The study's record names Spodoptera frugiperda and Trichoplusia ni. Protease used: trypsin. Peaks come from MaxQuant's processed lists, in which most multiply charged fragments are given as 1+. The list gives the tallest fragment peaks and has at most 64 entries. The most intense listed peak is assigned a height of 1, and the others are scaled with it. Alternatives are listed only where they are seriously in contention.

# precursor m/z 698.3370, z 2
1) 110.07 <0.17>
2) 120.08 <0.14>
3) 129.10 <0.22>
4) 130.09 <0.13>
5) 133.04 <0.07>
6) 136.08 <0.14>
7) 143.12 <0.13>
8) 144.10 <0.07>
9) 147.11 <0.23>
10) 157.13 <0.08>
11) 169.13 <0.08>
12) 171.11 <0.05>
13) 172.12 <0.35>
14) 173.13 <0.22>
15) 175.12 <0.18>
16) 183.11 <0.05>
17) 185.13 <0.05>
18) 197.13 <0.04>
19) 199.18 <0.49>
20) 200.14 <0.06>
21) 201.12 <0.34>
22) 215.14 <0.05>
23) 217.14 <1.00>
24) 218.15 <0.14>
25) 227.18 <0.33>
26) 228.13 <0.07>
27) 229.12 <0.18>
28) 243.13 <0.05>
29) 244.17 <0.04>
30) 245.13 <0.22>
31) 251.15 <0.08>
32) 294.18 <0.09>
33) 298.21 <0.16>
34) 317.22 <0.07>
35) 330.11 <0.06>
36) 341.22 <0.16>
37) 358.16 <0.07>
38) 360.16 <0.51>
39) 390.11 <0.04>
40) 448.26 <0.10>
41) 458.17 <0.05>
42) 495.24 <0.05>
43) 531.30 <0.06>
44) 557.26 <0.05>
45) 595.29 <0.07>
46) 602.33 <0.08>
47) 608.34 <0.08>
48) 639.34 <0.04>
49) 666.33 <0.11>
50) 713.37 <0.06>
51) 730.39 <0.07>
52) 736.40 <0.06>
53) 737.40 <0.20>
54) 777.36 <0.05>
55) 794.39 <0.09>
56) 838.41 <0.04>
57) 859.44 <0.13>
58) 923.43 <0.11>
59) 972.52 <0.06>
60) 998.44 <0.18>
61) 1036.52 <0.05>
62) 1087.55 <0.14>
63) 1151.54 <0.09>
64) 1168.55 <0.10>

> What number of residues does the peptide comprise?
The peptide has 12 residues.

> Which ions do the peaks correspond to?
217.14 = a2; 360.16 = b3; 201.12 = y2-NH3; 147.11 = y1; 245.13 = b2; 129.10 = y1-H2O; 1087.55 = y10-CH4SO; 218.15 = y2; 130.09 = y1-NH3; 859.44 = y8-CH4SO; 666.33 = y6; 923.43 = y8; 448.26 = y4; 1151.54 = y10; 794.39 = y7; 602.33 = y6-CH4SO; 730.39 = y7-CH4SO; 358.16 = internal-DLE; 317.22 = y3; 595.29 = y5; 200.14 = y2-H2O; 531.30 = y5-CH4SO; 972.52 = y9-CH4SO; 1036.52 = y9; 777.36 = y7-NH3

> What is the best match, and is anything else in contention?
MLDLEQAM(+15.99)MVAK, 0.95